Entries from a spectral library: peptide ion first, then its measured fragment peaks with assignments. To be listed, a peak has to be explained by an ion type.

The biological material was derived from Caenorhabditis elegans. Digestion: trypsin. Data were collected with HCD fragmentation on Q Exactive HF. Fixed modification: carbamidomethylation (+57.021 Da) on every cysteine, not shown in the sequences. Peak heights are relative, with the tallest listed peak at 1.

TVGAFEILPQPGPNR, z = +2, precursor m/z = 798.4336
120.081 0.124 Imm-F
173.128 0.270 a2
201.123 0.135 b2
258.144 0.197 b3
277.118 0.055 int FE
405.175 0.067 int GAFE
523.261 0.052 y5-17
540.290 0.255 y5
587.284 0.071 b6-18
700.368 0.046 b7-18
765.400 1.000 y7
878.483 0.390 y8
991.564 0.190 y9
1120.611 0.182 y10
1267.680 0.310 y11
1395.737 0.137 y13
Match probability: 99%

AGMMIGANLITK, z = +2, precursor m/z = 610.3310
86.096 0.763 Imm-L/I
101.071 0.042 a2
104.053 1.000 Imm-M
129.102 0.178 y1-18
130.086 0.033 y1-17
147.113 0.135 y1
235.093 0.075 int MM-28
243.110 0.119 int GAN
248.160 0.112 y2
260.106 0.622 b3
263.087 0.035 int MM
320.110 0.043 int GMM
356.193 0.249 int IGAN
361.244 0.071 y3
363.152 0.095 a4
391.144 0.132 b4
474.330 0.067 y4
716.431 0.667 y7
829.514 0.354 y8
960.556 0.180 y9
Match probability: 99%

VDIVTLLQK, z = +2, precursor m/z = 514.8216
72.081 0.617 Imm-V
84.081 0.097 Imm-K-17
86.097 1.000 Imm-L/I
101.071 0.091 Imm-Q
129.102 0.091 y1-18
187.108 0.090 a2
215.103 0.266 b2
388.254 0.101 y3
602.389 0.293 y5
701.451 0.120 y6
Match probability: 99%

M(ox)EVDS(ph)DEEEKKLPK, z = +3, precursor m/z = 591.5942
129.102 0.708 y1-18
130.086 0.088 y1-17
147.113 0.252 y1
213.086 0.090 b2-64
226.155 0.250 y2-18
242.187 0.118 int KL
244.165 1.000 y2
249.091 0.268 a2
259.073 0.107 b2-18
277.085 0.244 b2
312.156 0.077 b3-64
357.249 0.071 y3
376.156 0.110 b3
485.346 0.100 y4
491.784 0.079 y8-18(2+)
500.788 0.085 y8(2+)
613.445 0.078 y5
650.326 0.504 y11-98(2+)
699.861 0.276 y12-98(2+)
Match probability: 99%